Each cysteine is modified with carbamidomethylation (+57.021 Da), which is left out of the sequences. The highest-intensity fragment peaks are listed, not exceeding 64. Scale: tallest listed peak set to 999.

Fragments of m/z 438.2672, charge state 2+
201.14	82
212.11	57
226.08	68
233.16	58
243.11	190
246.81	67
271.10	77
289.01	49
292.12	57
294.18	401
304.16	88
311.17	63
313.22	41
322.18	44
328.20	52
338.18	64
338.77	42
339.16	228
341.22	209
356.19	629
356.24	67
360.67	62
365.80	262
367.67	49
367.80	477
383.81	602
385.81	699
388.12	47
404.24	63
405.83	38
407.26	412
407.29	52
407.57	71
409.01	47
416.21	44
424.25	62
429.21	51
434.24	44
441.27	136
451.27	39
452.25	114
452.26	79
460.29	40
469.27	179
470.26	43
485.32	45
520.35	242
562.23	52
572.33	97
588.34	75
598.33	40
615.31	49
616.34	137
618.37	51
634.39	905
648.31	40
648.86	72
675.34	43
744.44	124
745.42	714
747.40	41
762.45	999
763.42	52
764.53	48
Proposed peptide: IQNLIFK [almost certain, 99%]
Modifications: none
Calculated monoisotopic mass: 874.5276 Da
Matched intensity: 53%
Backbone bonds with an ion: 5 of 6
Organism: Bos taurus
Ions assigned: 294.18 is y2; 407.26 is y3; 520.35 is y4; 634.39 is y5; 762.45 is y6; 356.19 is b3; 469.27 is b4; 745.42 is y6-NH3; 338.18 is b3-H2O; 339.16 is b3-NH3; 451.27 is b4-H2O; 452.25 is b4-NH3; 328.20 is a3; 243.11 is int(QN); 341.22 is int(NLI)

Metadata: The sample was sourced from Bos taurus. The study compares the proteome of bovine embryos developed in vivo (recovered from superovulated, inseminated donors) with embryos produced in vitro, to assess the maternal contribution to early development. Pools of 4 grade-1 embryos at five stages (4-6 cell, 8-12 cell, morula, compact morula, blastocyst) were analysed by label-free quantitative nanoLC-MS/MS, with 3-4 pools per origin and stage. The peptides result from digestion with trypsin. Spectrometer: timsTOF.